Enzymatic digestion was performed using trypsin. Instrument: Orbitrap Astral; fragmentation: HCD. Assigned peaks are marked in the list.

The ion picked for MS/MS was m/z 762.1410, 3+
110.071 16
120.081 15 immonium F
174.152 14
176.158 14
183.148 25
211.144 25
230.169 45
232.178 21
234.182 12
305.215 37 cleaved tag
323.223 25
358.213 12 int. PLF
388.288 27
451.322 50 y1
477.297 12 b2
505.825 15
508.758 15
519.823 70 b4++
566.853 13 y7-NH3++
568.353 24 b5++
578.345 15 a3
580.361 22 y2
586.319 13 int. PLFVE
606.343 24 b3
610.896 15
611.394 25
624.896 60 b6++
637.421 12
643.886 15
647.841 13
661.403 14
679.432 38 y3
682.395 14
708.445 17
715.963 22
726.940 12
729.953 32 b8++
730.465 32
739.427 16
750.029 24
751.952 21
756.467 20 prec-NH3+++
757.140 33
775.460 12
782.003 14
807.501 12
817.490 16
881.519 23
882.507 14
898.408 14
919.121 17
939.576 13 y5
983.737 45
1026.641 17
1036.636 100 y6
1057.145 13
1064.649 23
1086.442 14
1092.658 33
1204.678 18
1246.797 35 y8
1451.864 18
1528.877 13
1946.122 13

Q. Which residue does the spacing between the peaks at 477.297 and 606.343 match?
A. It works out to 129.046, which fits glutamate (E) (residue mass 129.043).

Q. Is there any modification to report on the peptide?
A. Reportable modification: yes; a TMTpro tag on the N-terminus, a TMTpro tag on K4 and a TMTpro tag on K12.

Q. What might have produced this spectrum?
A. [TMTpro]-TAEK[TMTpro]PIPLFVEK[TMTpro], probability 99%

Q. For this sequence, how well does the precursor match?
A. Computed m/z 762.1414, giving -0.5 ppm error.

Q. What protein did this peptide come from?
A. Rho GTPase-activating protein 5 (ARHGAP5, Q13017), residues 1269 to 1280.